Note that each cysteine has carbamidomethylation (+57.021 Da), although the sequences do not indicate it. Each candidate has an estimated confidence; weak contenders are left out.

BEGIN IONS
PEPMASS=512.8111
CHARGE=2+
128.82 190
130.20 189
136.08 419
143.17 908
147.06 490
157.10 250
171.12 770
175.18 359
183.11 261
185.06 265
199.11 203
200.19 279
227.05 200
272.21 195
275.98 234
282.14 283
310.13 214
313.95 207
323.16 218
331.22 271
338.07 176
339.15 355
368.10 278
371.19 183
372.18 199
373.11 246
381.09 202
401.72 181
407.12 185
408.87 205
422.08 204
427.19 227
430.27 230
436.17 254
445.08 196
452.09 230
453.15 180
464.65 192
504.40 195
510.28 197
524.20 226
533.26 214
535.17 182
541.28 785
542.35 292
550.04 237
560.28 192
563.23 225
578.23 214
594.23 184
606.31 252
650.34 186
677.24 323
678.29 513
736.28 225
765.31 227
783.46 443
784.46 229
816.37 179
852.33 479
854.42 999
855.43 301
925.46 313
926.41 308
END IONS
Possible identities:
1. VAAGANPIALK (99%)
Chemical formula: C46H81N13O13 | Theoretical neutral mass: 1023.6077 Da | Precursor mass error: -0.0 ppm | Taxon: Trichodesmium erythraeum | Neutral mass: 1023.608 Da | Residues the ladder does not order: G4-N6, P7-I8
Assignments: 143.17 [a2]; 147.06 [y1]; 171.12 [b2]; 331.22 [y3]; 541.28 [y5]; 542.35 [y5 M+1]; 563.23 [b7-H2O]; 765.31 [b9]; 783.46 [y8]; 784.46 [y8 M+1]; 854.42 [y9]; 855.43 [y9 M+1]; 925.46 [y10]

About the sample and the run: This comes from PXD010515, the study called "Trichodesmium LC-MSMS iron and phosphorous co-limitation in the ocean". Material from Trichodesmium erythraeum IMS101 was analysed. Sample details: strain: IMS101. Protease used: trypsin. For these measurements the instrument was Orbitrap Fusion. Fragment tolerance: 0.5 m/z.